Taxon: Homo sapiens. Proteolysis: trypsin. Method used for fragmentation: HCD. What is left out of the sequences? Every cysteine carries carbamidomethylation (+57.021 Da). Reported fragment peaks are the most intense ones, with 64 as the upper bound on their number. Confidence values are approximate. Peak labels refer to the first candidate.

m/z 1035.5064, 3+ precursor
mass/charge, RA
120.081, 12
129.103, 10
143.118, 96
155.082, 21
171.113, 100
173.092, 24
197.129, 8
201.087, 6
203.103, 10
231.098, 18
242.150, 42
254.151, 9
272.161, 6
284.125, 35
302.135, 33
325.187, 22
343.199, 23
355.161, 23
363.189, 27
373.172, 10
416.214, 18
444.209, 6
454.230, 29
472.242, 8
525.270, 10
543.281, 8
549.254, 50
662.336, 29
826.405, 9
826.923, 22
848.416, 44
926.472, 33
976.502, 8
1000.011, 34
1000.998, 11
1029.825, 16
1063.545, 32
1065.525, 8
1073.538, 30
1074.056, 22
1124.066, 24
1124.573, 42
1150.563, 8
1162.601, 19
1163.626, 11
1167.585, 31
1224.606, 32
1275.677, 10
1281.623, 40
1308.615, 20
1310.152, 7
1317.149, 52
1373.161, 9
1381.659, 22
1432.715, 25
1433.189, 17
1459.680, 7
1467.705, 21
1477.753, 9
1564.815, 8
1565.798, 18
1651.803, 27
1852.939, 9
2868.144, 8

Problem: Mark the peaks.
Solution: 363.189 = y3 +SEK; 549.254 = y5 +GE; 662.336 = y6 +L; 848.416 = y7 +W; 976.502 = y8 +K; 1063.545 = y9 +S; 1162.601 = y10 +V; 1275.677 = y11 +L; 1477.753 = y13 +SD; 1651.803 = y15 +SS; 826.405 = y15^2; 926.472 = y17^2 +SI; 1000.011 = y18^2 +F; 1073.538 = y19^2 +F; 1124.066 = y20^2 +T; 1167.585 = y21^2 +S; 1224.606 = y22^2 +N; 1281.623 = y23^2 +N; 1317.149 = y24^2 +A; 1381.659 = y25^2 +E; 1467.705 = y27^2 +AT; 171.113 = b2 +AV; 242.150 = b3 +A; 343.199 = b4 +T; 472.242 = b5 +E; 543.281 = b6 +A; 129.103 = y1-18; 173.092 = y3-18^2; 1308.615 = y24-17^2; 1373.161 = y25-17^2; 325.187 = b4-18; 454.230 = b5-18; 525.270 = b6-18; 143.118 = a2; 1029.825 = parent-17^3; 201.087 = int. EA; 203.103 = int. TE-28; 231.098 = int. TE; 254.151 = int. VAT-18; 272.161 = int. VAT; 284.125 = int. ATE-18; 302.135 = int. ATE; 373.172 = int. ATEA; 120.081 = Imm-F; 1124.573 = y20^2+i

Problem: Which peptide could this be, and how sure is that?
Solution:
  AVATEANNSTFFSISSSDLVSKWLGESEK - 0.99

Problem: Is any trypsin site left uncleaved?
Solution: Missed cleavage count: 1; located after K22.

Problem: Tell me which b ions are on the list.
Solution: b2, b3, b4, b5 and b6.

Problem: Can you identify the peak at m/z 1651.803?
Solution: For m/z 1651.803, the assignment is y15: the last 15 residues (SSSDLVSKWLGESEK), charge 1+.

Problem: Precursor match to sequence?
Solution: The mass error is -0.4 ppm, as the calculated m/z is 1035.5068.